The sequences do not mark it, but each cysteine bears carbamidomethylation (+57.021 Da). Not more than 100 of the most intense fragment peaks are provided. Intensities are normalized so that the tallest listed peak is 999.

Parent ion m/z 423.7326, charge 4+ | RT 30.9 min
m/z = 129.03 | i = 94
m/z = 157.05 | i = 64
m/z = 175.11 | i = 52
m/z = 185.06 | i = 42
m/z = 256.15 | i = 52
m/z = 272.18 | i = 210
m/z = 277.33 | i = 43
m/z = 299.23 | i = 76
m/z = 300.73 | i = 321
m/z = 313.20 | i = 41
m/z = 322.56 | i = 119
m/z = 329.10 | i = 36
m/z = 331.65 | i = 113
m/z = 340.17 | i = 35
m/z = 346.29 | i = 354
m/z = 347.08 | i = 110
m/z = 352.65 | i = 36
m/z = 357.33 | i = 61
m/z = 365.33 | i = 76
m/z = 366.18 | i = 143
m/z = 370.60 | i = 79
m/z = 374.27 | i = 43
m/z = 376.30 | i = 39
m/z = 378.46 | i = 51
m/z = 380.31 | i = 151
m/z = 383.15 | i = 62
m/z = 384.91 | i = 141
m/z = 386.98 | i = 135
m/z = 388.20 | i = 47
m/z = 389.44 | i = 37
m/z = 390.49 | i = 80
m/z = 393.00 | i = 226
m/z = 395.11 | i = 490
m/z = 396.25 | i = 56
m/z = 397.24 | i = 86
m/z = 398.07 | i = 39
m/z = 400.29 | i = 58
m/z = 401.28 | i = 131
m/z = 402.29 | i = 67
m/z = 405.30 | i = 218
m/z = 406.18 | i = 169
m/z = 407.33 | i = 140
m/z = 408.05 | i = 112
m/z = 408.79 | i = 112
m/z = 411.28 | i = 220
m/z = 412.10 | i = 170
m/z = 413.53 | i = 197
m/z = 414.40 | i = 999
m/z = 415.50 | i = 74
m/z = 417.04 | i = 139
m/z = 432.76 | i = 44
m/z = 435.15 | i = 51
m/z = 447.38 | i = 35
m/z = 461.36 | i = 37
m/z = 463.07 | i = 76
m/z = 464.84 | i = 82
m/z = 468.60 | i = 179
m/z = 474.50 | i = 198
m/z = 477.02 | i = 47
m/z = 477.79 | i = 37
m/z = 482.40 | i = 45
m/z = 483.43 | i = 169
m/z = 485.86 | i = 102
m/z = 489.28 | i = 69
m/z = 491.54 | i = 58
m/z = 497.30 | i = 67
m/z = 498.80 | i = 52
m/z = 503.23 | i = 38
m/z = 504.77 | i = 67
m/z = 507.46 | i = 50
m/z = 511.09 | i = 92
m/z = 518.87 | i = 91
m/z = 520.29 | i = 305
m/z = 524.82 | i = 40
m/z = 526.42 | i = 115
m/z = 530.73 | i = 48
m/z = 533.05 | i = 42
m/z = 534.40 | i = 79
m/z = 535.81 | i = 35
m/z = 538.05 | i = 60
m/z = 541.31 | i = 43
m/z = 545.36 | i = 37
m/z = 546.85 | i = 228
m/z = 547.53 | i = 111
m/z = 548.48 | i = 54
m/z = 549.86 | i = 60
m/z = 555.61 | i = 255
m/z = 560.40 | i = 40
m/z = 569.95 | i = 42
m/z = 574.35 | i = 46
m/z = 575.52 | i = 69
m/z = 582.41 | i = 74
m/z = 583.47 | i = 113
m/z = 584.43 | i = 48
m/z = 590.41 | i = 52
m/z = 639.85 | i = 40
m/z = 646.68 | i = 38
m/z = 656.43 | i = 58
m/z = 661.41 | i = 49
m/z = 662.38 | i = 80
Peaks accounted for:
- 175.11: y1 +R
- 272.18: y2 +P
- 401.28: y3 +E
- 300.73: y5²⁺ +AK
- 483.43: y8²⁺ +HVE
- 518.87: y9²⁺ +A
- 346.29: y9³⁺
- 583.47: y10²⁺ +E
- 464.84: y12³⁺ +IL
- 414.40: b4
- 656.43: b6 +LE
- 546.85: b10²⁺
- 397.24: b4-NH3
- 415.50: b4 isotope
Proposed sequence: DGKILEAHVEAKEPR
Estimated confidence: 99%
Close rivals: none close
PTMs: none | Elemental formula: C73H122N22O24 | Error: +0.6 ppm | Explained intensity: 28% | Backbone bonds with an ion: 9 of 14 | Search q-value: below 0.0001 | Source protein: Tripartite motif-containing protein 72 (Trim72, Q1XH17) | Residues: 387-401 | Species: Mus musculus | Precursor neutral mass: 1690.901 Da

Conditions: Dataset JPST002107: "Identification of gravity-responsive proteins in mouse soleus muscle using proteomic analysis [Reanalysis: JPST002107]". The sample is from Mus musculus. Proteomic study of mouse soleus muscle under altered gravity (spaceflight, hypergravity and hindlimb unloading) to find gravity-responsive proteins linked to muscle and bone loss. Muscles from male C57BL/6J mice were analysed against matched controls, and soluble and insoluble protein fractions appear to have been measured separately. Sample conditions: strain: C57BL/6J; material: soleus muscle; treatment: hypergravity. Protease: trypsin. What were the spectra measured on? LTQ Orbitrap Elite. Fragments were measured at unit resolution, so match them within 0.5 m/z.